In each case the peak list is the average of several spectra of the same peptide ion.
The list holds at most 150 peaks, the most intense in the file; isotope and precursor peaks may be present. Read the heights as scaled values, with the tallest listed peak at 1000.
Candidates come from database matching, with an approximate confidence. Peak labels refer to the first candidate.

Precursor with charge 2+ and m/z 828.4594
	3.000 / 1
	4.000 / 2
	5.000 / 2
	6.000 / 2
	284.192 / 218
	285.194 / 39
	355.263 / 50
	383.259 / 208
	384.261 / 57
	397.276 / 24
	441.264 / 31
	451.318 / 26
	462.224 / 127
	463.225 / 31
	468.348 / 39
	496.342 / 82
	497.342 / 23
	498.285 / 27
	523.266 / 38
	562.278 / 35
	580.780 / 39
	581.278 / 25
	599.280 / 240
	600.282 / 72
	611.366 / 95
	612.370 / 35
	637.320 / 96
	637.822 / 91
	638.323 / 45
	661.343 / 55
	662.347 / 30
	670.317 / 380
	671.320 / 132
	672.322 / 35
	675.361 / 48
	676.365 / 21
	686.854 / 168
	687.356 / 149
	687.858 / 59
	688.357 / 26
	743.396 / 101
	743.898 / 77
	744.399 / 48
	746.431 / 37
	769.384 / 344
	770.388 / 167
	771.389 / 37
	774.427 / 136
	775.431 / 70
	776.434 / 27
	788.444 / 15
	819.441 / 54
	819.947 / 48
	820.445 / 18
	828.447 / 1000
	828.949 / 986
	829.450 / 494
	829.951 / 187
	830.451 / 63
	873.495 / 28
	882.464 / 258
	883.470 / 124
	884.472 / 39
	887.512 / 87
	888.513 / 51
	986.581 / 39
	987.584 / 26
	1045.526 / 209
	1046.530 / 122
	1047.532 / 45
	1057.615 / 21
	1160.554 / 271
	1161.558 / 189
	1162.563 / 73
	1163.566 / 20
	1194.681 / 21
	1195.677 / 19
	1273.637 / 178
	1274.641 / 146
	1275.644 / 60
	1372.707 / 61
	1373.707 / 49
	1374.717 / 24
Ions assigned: 284.19 (b(3)+); 285.19 (b(3)+ M+1); 355.26 (a(4)+); 383.26 (b(4)+); 384.26 (b(4)+ M+1); 441.26 (int IVLD); 462.22 (y(4)+); 463.23 (y(4)+ M+1); 468.35 (a(5)+); 496.34 (b(5)+); 497.34 (b(5)+ M+1); 523.27 (y(9)++); 580.78 (y(10)++); 581.28 (y(10)++ M+1); 599.28 (y(5)+); 600.28 (y(5)+ M+1); 611.37 (b(6)+); 612.37 (b(6)+ M+1); 637.32 (y(11)++); 637.82 (y(11)++ M+1); 638.32 (y(11)++ M+2); 670.32 (y(6)+); 671.32 (y(6)+ M+1); 672.32 (y(6)+ M+2); 686.85 (y(12)++); 687.36 (y(12)++ M+1); 687.86 (y(12)++ M+2); 688.36 (y(12)++ M+3); 743.40 (y(13)++); 743.90 (y(13)++ M+1); 744.40 (y(13)++ M+2); 746.43 (a(7)+); 769.38 (y(7)+); 770.39 (y(7)+ M+1); 771.39 (y(7)+ M+2); 774.43 (b(7)+); 775.43 (b(7)+ M+1); 776.43 (b(7)+ M+2); 819.44 (precursor-H2O++); 819.95 (precursor-H2O++ M+1); 820.45 (precursor-H2O++ M+2); 828.45 (precursor++); 828.95 (precursor++ M+1); 829.45 (precursor++ M+2); 829.95 (precursor++ M+3); 882.46 (y(8)+); 883.47 (y(8)+ M+1); 884.47 (y(8)+ M+2); 887.51 (b(8)+); 888.51 (b(8)+ M+1); 986.58 (b(9)+); 987.58 (b(9)+ M+1); 1045.53 (y(9)+); 1046.53 (y(9)+ M+1); 1047.53 (y(9)+ M+2); 1057.62 (b(10)+); 1160.55 (y(10)+); 1161.56 (y(10)+ M+1); 1162.56 (y(10)+ M+2); 1163.57 (y(10)+ M+3); 1273.64 (y(11)+); 1274.64 (y(11)+ M+1); 1275.64 (y(11)+ M+2); 1372.71 (y(12)+); 1373.71 (y(12)+ M+1); 1374.72 (y(12)+ M+2)
Suggested sequence: GLIVLDYLVAHGTER
Conf.: secure
Could also be: none close
Modified residues: none | Chemical formula: C75H122N20O22 | Calculated mass: 1654.9043 Da | Explained intensity: 95% | Bond coverage: 10 of 14 | Residues whose order the peaks leave open: G1-L2, G12-R15

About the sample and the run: The sample was sourced from Zea mays. Ions fragmented via CID.